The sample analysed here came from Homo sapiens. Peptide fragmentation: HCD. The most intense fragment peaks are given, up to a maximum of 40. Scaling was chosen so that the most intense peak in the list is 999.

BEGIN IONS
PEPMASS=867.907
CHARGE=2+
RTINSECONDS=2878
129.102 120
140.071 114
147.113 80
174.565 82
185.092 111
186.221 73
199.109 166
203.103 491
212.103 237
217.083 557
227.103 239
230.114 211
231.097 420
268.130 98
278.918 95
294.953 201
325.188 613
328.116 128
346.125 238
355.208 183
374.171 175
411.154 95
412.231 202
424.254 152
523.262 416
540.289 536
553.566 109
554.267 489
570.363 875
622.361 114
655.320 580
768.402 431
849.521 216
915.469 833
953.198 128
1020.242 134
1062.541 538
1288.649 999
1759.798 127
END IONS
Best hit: TQ[Deamidated]DTPEFFIDQGHAK
Probability correct: 98%
Matched intensity: 55%
Cleavages seen: 10 of 14
Species: Homo sapiens
Order taken from the database: T1-Q2, T4-E6, H13-A14
Peak labels: 915.469 y8, 655.320 y6, 217.083 int DT, 1062.541 y9, 540.289 y5, 203.103 a2, 768.402 y7, 231.097 b2, 523.262 y5-NH3, 227.103 int PE, 346.125 b3, 412.231 y4, 355.208 y3, 374.171 int PEF, 199.109 int TP, 328.116 b3-H2O, 129.102 y1-H2O, 147.113 y1